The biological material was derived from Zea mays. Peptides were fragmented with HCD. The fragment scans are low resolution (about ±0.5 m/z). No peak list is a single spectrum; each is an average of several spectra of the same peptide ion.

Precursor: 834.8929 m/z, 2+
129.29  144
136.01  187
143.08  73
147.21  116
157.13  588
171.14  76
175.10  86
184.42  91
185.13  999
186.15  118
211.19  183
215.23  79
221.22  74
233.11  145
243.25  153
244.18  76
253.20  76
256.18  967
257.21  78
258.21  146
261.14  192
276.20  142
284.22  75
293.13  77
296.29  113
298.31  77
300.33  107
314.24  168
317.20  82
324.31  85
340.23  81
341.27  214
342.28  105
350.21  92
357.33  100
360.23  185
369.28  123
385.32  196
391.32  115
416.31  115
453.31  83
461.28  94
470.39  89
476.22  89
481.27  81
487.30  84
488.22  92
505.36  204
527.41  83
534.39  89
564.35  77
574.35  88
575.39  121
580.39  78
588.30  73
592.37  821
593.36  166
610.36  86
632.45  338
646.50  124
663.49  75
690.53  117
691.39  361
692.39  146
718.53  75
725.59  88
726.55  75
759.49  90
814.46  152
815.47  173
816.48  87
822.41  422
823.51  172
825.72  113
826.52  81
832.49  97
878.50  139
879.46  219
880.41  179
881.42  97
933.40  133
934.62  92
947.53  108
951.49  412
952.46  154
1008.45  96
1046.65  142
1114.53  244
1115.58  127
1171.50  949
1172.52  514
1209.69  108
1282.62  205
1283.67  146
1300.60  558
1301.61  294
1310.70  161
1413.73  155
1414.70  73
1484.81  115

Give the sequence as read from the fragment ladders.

The precursor appears at m/z 834.8929 with charge 2+; its neutral mass is 1667.771 Da.

Start at 19.018 (water plus a proton) and follow the y series from the C-terminus:
y1 147.21: +128.19 = K/Q
y2 276.20: +128.99 = E
y3 391.32: +115.12 = D
y4 505.36: +114.04 = N
y5 592.37: +87.01 = S
y6 691.39: +99.02 = V
y7 822.41: +131.02 = M
y8 951.49: +129.08 = E
y9 1114.53: +163.04 = Y
y10 1171.50: +56.97 = G
y11 1300.60: +129.10 = E
y12 1413.73: +113.13 = L/I
y13 1484.81: +71.08 = A
What is left from the last y ion to MH+: 183.97 = a gap that could be A + L/I, or P + S

b ladder, starting at 1.007 for a proton, read from the N-terminus:
b2 185.13: +184.12 = a gap that could be A + L/I, or P + S
b3 256.18: +71.05 = A
b4 369.28: +113.10 = L/I
b? 718.53: +349.25 = a gap that could be W + Y

Result: <184.12>ALEGYEMVSNDE(K/Q), incomplete where a mass is shown. L stands for leucine or isoleucine, which have the same mass.

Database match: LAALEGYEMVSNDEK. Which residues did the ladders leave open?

Gap 184.12 -> LA (184.121)
Total: 1667.771 Da calculated, 1667.771 Da from the precursor.

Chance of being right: 99%
Matched peaks: 136.01 [immonium Y]; 147.21 [y1]; 157.13 [a2]; 185.13 [b2]; 256.18 [b3]; 258.21 [y2-H2O]; 276.20 [y2]; 341.27 [a4]; 369.28 [b4]; 391.32 [y3]; 470.39 [a5]; 476.22 [y8^2+]; 487.30 [y4-H2O]; 488.22 [y4-NH3]; 505.36 [y4]; 527.41 [a6]; 574.35 [y5-H2O]; 592.37 [y5]; 593.36 [y5 M+1]; 691.39 [y6]; 692.39 [y6 M+1]; 718.53 [b7]; 822.41 [y7]; 823.51 [y7 M+1]; 951.49 [y8]; 952.46 [y8 M+1]; 1114.53 [y9]; 1115.58 [y9 M+1]; 1171.50 [y10]; 1172.52 [y10 M+1]; 1282.62 [y11-H2O]; 1283.67 [y11-H2O M+1]; 1300.60 [y11]; 1301.61 [y11 M+1]; 1413.73 [y12]; 1414.70 [y12 M+1]; 1484.81 [y13]